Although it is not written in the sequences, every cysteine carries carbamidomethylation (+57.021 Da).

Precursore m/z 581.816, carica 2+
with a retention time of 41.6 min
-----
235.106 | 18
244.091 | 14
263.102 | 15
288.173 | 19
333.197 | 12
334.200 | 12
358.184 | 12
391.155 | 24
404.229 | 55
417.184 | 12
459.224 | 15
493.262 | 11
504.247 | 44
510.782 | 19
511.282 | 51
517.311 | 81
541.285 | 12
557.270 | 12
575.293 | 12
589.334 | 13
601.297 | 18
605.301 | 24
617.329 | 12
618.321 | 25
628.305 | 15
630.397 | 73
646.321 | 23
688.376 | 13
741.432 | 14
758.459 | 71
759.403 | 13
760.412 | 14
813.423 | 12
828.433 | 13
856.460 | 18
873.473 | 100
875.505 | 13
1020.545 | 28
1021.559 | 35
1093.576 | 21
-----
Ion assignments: 333.197 (y2); 404.229 (y3); 517.311 (y4); 630.397 (y5); 758.459 (y6); 873.473 (y7); 1020.545 (y8); 510.782 (y8++); 646.321 (b6); 759.403 (b7); 741.432 (y6-NH3); 856.460 (y7-NH3); 628.305 (b6-H2O); 813.423 (b8-NH3); 618.321 (a6); 235.106 (internal-FD-CO); 244.091 (internal-DQ); 263.102 (internal-FD); 504.247 (internal-FDQL)
Peptide: AAFDQLIAWK
Reliability: confident, 99%
Competing matches: none in contention
Mods: none; Molecular formula: C56H83N13O14; Monoisotopic mass: 1161.6182 Da; Explained intensity: 64%; Cleavages seen: 7 of 9; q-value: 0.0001; From protein: GNAT-family holdfast biogenesis protein HfsK (hfsK, A0A0H3CE47); Residues: 186-195; Neutral mass: 1161.617 Da; Residues whose order the peaks leave open: W9-K10

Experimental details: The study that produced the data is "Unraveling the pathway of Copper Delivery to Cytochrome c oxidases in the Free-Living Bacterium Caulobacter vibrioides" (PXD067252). This one is from Caulobacter vibrioides NA1000. Sample details: strain: NA1000; material: whole cells. The protein sample was treated with trypsin for digestion. Instrument | timsTOF Pro.